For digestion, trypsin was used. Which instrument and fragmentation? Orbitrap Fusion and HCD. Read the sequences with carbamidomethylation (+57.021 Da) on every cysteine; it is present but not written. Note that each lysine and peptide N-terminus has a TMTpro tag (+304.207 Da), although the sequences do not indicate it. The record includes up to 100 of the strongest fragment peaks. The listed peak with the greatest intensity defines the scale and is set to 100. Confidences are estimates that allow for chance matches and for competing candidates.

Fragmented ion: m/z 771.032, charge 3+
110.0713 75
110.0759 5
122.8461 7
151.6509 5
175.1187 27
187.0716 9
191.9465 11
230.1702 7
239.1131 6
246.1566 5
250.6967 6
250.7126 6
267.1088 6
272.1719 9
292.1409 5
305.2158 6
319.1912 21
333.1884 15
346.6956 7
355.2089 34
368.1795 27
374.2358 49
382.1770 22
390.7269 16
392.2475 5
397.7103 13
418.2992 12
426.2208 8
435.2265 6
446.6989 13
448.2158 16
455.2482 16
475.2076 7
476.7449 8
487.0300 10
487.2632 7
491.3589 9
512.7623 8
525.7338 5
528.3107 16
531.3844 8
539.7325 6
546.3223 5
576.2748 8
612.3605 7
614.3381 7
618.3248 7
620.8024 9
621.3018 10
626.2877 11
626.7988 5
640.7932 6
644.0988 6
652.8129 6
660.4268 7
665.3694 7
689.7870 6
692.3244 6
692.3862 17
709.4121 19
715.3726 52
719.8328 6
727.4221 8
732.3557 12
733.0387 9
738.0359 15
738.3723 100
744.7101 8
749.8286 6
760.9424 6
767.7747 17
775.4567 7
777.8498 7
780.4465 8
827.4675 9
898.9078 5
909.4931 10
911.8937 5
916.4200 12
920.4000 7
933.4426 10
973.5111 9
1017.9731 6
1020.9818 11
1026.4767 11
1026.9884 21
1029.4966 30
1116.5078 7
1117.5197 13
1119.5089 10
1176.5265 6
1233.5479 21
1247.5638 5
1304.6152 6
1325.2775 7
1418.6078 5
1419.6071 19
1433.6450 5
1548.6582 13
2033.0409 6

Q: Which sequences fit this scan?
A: {"LLEDS(ph)ESEDEAPPSRPR": "very strong, 98%"}

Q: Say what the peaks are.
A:
mz,ion
175.1187,y1 +R
272.1719,y2 +P
612.3605,y5 +PSR
709.4121,y6 +P
355.2089,y6(2+)
780.4465,y7 +A
390.7269,y7(2+)
909.4931,y8 +E
455.2482,y8(2+)
512.7623,y9(2+) +D
620.8024,y11(2+) +SE
418.2992,b1 +L
531.3844,b2 +L
660.4268,b3 +E
775.4567,b4 +D
692.3862,y6-17
346.6956,y6-17(2+)
719.8328,y13-98(2+)
973.5111,b6-98
1304.6152,b9-98
738.3723,precursor-98(3+)
305.2158,intact tag
621.3018,y11(2+) M+1